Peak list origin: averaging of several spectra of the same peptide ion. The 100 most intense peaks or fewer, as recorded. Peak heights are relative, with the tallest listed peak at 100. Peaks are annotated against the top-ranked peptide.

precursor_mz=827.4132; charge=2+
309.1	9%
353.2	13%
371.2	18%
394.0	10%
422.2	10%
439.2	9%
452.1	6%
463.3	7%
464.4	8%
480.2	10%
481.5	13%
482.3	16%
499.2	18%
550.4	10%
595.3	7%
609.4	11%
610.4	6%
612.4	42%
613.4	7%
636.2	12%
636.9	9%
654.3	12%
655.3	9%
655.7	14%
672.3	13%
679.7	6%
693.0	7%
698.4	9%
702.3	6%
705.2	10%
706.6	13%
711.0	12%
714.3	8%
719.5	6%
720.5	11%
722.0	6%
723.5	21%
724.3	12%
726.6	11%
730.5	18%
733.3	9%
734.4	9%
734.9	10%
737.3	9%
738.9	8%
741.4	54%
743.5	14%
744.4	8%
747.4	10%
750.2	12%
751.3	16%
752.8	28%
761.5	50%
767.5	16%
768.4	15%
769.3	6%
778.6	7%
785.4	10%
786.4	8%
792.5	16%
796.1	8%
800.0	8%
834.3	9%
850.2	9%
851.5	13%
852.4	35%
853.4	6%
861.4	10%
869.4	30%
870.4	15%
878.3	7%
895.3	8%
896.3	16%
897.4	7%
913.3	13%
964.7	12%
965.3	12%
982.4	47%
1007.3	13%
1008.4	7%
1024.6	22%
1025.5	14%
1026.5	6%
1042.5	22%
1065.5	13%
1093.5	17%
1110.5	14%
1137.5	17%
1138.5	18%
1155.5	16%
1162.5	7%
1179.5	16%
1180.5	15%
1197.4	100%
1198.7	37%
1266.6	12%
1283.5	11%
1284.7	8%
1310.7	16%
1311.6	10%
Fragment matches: 371.2 [y(3)], 499.2 [y(4)], 612.4 [y(5)], 741.4 [y(6)], 869.4 [y(7)], 982.4 [y(8)], 1110.5 [y(9)], 1197.4 [y(10)], 1310.7 [y(11)], 706.6 [y(12)++], 734.9 [y(13)++], 672.3 [b(7)], 785.4 [b(8)], 1042.5 [b(10)], 1155.5 [b(11)], 761.5 [b(14)++], 595.3 [y(5)-NH3], 852.4 [y(7)-NH3], 1093.5 [y(9)-NH3], 439.2 [b(5)-H2O], 654.3 [b(7)-H2O], 1266.6 [b(12)-NH3], 613.4 [y(5) M+1], 853.4 [y(7)-NH3 M+1], 870.4 [y(7) M+1], 1311.6 [y(11) M+1]
Putative IDs:
  ANGTISQLQEIQHTN | 0.99
Modifications: none; Elemental formula: C68H112N22O26; From protein: Uncharacterized protein C11D3.15 (SPAC11D3.15, Q10094); Residues whose order the peaks leave open: A1-N2, H13-T14

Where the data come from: Species: Schizosaccharomyces pombe. The peptide ions were fragmented by CID. Fragment m/z values are accurate only to about 0.5.